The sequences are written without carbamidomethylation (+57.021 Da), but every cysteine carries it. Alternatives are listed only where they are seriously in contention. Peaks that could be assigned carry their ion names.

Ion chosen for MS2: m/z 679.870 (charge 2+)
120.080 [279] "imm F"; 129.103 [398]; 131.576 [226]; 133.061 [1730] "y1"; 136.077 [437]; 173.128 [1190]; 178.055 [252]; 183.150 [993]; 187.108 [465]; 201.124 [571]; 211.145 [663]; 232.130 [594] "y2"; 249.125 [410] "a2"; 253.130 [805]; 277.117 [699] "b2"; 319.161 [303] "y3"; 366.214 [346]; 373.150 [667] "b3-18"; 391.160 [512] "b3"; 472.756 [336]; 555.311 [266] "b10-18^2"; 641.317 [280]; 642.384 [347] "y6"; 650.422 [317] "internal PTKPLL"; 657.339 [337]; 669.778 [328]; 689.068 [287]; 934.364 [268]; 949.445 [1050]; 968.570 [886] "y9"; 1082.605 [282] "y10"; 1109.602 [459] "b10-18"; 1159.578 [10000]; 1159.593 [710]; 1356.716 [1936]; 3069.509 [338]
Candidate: EFNPTKPLLSVN
Chance of being right: 99%
Modifications: none; Elemental formula: C62H99N15O19; Intensity explained: 26%; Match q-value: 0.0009; Protein match: Ataxin-2-like protein (ATXN2L, Q8WWM7); Protein positions: 665-676; Observed mass: 1357.725 Da; Peptide ends: one end was not made by the enzyme

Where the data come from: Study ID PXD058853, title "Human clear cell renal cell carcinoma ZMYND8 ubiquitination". The sample comes from Homo sapiens. Conditions of this sample: strain: HEK293T; material: cell lysate immunoprecipitate; genotype: overexpression of tagged ZMYND8, ubiquitin and SPOP. The peptides come from proteins digested with trypsin. Mass spectrometer: LTQ Orbitrap Elite. These are deconvoluted peaks, so an ion of higher charge, the precursor included, can appear at its 1+ m/z.